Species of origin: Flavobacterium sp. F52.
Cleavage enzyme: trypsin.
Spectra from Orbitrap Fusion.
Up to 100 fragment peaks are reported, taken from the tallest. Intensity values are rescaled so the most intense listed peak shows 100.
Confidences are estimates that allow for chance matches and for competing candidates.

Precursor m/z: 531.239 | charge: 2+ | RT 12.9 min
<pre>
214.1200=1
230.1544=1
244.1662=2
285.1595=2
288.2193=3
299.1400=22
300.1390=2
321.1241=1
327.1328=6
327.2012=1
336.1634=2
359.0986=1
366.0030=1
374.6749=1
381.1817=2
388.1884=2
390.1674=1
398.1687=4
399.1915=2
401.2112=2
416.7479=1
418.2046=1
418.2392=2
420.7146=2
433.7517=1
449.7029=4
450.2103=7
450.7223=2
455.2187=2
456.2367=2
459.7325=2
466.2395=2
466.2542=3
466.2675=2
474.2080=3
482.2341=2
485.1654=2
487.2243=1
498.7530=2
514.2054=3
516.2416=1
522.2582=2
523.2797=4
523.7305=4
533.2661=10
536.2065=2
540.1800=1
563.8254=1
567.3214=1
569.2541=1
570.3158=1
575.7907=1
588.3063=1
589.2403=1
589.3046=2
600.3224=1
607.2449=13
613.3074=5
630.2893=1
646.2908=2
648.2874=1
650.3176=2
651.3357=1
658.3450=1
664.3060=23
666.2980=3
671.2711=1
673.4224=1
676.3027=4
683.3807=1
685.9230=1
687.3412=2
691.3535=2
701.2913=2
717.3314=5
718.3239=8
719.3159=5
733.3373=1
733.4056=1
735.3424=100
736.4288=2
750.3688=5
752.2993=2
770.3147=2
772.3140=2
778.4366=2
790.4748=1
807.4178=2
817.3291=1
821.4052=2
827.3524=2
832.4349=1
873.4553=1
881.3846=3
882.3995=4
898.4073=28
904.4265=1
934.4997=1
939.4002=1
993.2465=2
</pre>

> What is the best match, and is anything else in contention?
YYAMDRDK
Reliability: firm

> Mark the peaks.
  418.2392 y_3
  533.2661 y_4
  664.3060 y_5
  735.3424 y_6
  898.4073 y_7
  449.7029 y_7^2
  327.1328 b_2
  398.1687 b_3
  401.2112 y_3-NH3
  516.2416 y_4-NH3
  646.2908 y_5-H2O
  717.3314 y_6-H2O
  881.3846 y_7-NH3
  299.1400 a_2
  474.2080 AMDR internal

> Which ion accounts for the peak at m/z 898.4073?
m/z 898.4073 corresponds to y_7, i.e. the last 7 residues (YAMDRDK), charge 1+.

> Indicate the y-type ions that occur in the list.
y3, y4, y5, y6 and y7.

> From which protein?
2,3-bisphosphoglycerate-independent phosphoglycerate mutase (gpmI, A0ABY0M3L5, Flavobacterium anhuiense), residues 184 to 191; it is shared, with other genes numbering 1.